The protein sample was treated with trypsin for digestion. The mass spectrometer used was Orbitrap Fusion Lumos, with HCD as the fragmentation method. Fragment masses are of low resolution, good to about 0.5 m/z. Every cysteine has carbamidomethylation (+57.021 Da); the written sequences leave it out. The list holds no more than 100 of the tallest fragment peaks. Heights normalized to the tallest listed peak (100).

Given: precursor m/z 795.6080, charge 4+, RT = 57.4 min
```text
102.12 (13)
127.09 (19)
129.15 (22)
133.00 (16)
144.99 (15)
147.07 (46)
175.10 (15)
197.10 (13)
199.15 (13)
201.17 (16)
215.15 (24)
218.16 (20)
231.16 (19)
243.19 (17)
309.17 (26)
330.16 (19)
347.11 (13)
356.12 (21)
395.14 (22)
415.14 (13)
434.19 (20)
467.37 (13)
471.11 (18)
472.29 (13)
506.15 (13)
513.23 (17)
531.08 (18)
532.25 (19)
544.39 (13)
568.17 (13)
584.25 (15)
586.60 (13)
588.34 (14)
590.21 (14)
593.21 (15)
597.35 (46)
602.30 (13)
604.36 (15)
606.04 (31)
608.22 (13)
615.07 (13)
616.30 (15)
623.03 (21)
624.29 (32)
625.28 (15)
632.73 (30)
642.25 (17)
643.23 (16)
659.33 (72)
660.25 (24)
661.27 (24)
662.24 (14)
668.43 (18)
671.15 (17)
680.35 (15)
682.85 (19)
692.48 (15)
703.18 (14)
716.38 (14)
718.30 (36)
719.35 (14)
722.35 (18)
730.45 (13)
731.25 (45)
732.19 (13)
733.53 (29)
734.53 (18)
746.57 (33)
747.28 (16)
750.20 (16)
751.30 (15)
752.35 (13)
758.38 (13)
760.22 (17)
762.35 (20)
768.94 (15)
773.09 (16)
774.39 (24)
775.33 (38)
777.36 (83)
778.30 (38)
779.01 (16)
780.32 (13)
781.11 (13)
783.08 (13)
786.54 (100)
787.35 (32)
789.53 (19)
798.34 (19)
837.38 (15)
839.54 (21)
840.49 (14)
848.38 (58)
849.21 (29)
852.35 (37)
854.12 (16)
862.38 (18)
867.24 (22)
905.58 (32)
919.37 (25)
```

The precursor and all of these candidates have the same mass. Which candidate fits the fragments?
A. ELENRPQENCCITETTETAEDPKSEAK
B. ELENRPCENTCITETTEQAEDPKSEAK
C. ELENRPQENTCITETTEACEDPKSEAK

(C)

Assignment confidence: 99%
Ion assignments:
659.33 → y6
848.38 → y15 2+
147.07 → y1
624.29 → b5-H2O
733.53 → y13 2+
774.39 → y7
660.25 → y6 13C
215.15 → a2
218.16 → y2
434.19 → y4
642.25 → b5
243.19 → b2
625.28 → b5-H2O 13C
347.11 → y3
102.12 → a1